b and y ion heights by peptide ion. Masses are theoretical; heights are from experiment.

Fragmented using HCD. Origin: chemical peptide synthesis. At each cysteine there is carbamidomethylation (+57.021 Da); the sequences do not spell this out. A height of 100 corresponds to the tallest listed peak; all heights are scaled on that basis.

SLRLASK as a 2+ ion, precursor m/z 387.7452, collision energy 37
-----
147.113[85] [y1]
201.123[29] [b2]
234.145[36] [y2]
305.182[8] [y3]
357.224[100] [b3]
418.266[3] [y4]
470.309[40] [b4]
541.346[57] [b5]
574.367[16] [y5]
628.378[21] [b6]
687.451[4] [y6]
-----

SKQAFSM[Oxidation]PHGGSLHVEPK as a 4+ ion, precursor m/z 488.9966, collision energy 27
-----
147.113[15] [y1]
216.134[90] [b2]
244.166[100] [y2]
305.171[13] [y5^2+]
344.193[26] [b3]
373.208[5] [y3]
386.540[11] [y11^3+]
415.230[6] [b4]
435.552[5] [y12^3+]
462.251[13] [y9^2+]
464.563[22] [y13^3+]
472.277[16] [y4]
494.570[26] [b14^3+]
513.586[49] [y14^3+]
527.593[5] [b15^3+]
530.780[17] [y10^2+]
537.265[34] [y15^3+]
562.298[6] [b5]
570.607[54] [b16^3+]
579.307[68] [y11^2+]
579.951[26] [y16^3+]
602.958[7] [b17^3+]
616.280[6] [b12^2+]
652.824[10] [y12^2+]
672.822[18] [b13^2+]
696.340[58] [y13^2+]
741.351[6] [b14^2+]
769.875[29] [y14^2+]
796.366[7] [b7]
805.393[8] [y15^2+]
923.495[7] [y9]
-----

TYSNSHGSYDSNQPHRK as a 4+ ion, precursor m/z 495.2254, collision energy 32
-----
147.113[4] [y1]
265.118[10] [b2]
269.166[12] [y4^2+]
303.214[3] [y2]
433.733[13] [y7^2+]
475.892[7] [y12^3+]
504.903[12] [y13^3+]
537.326[47] [y4]
542.917[8] [y14^3+]
571.928[100] [y15^3+]
616.294[5] [y10^2+]
626.282[30] [y16^3+]
644.805[24] [y11^2+]
713.335[15] [y12^2+]
756.851[10] [y13^2+]
-----

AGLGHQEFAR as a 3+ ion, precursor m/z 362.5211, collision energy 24
-----
129.066[7] [b2]
175.119[4] [y1]
242.150[1] [b3]
246.156[2] [y2]
393.224[4] [y3]
394.196[15] [y6^2+]
422.707[41] [y7^2+]
479.249[38] [y8^2+]
507.759[100] [y9^2+]
522.267[5] [y4]
650.326[12] [y5]
840.400[1] [b8]
844.406[4] [y7]
-----

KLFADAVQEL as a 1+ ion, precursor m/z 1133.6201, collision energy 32
-----
132.102[3] [y1]
242.186[4] [b2]
389.203[9] [y3]
389.255[10] [b3]
460.292[31] [b4]
575.319[61] [b5]
646.356[64] [b6]
745.424[100] [b7]
873.483[39] [b8]
892.441[3] [y8]
1002.525[39] [b9]
-----

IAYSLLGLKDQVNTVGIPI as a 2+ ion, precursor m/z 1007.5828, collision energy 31
-----
185.128[2] [b2]
229.155[100] [y2]
342.239[1] [y3]
348.192[2] [b3]
435.224[4] [b4]
498.329[1] [y5]
548.308[8] [b5]
601.843[1] [b11^2+]
651.377[1] [b12^2+]
661.392[4] [b6]
708.398[3] [b13^2+]
718.413[6] [b7]
758.922[9] [b14^2+]
831.497[4] [b8]
836.967[2] [b16^2+]
1074.619[2] [b10]
1202.678[3] [b11]
1301.746[6] [b12]
1415.789[2] [b13]
-----

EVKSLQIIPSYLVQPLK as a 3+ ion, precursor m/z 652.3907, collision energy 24
-----
147.113[3] [y1]
229.118[1] [b2]
343.198[4] [b6^2+]
357.250[5] [y3]
399.740[21] [b7^2+]
456.282[13] [b8^2+]
485.308[3] [y4]
522.808[75] [y9^2+]
579.350[7] [y10^2+]
584.377[6] [y5]
685.388[12] [b6]
686.398[6] [b12^2+]
697.461[4] [y6]
798.472[45] [b7]
860.524[5] [y7]
911.556[23] [b8]
913.561[1] [y16^2+]
947.556[4] [y8]
1044.609[100] [y9]
1157.693[1] [y10]
-----

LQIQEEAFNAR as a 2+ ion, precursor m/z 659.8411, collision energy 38
-----
175.119[19] [y1]
242.150[100] [b2]
246.156[8] [y2]
354.177[1] [y6^2+]
355.234[5] [b3]
360.199[10] [y3]
483.293[1] [b4]
507.267[14] [y4]
578.305[30] [y5]
707.347[29] [y6]
836.390[39] [y7]
964.448[36] [y8]
1077.532[47] [y9]
1205.591[1] [y10]
-----

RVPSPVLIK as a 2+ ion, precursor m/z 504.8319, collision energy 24
-----
147.113[46] [y1]
256.177[4] [b2]
260.197[36] [y2]
269.161[3] [b5^2+]
318.695[8] [b6^2+]
373.281[14] [y3]
375.237[34] [b7^2+]
431.779[12] [b8^2+]
440.262[3] [b4]
569.402[3] [y5]
636.383[52] [b6]
749.467[100] [b7]
753.487[6] [y7]
852.555[5] [y8]
862.551[59] [b8]
-----

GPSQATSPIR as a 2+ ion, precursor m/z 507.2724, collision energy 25
-----
155.081[17] [b2]
175.119[8] [y1]
242.114[13] [b3]
370.172[34] [b4]
385.256[13] [y3]
386.719[5] [y7^2+]
430.235[5] [y8^2+]
441.209[14] [b5]
472.288[21] [y4]
478.762[17] [y9^2+]
542.257[4] [b6]
573.336[61] [y5]
644.373[100] [y6]
772.431[19] [y7]
839.426[3] [b9]
859.463[28] [y8]
-----